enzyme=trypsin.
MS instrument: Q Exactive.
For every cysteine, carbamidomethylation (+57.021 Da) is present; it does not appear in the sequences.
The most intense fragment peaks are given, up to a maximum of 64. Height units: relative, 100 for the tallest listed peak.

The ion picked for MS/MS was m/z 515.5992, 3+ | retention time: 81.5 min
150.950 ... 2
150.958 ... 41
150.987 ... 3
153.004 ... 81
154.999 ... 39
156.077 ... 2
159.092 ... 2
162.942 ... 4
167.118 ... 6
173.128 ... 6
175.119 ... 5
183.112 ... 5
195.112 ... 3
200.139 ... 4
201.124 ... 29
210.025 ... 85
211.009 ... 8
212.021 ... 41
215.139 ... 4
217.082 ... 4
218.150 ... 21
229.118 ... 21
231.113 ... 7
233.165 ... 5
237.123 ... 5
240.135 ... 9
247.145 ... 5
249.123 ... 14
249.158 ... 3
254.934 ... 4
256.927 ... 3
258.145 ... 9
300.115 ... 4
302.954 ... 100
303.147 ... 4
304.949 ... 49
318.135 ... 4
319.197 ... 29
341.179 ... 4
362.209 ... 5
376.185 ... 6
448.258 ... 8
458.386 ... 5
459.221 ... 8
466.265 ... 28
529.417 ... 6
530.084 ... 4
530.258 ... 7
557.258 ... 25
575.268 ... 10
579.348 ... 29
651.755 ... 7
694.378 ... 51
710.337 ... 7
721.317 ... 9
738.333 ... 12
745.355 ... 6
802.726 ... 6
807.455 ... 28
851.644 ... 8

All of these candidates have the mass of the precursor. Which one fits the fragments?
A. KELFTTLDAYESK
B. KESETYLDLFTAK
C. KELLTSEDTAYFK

KESETYLDLFTAK (B). How many b and y ions match? 1 for A, 9 for B and 1 for C.

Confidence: 99%
Peak identities:
- y2 +AK, 218.150
- y3 +T, 319.197
- y4 +F, 466.265
- y5 +L, 579.348
- y6 +D, 694.378
- y7 +L, 807.455
- b2 +KE, 258.145
- b5 +SET, 575.268
- b6 +Y, 738.333
- y2-H2O, 200.139
- y2-NH3, 201.124
- y4-H2O, 448.258
- b2-H2O, 240.135
- b5-H2O, 557.258
- a6, 710.337
- internal LFT, 362.209
- internal DLF, 376.185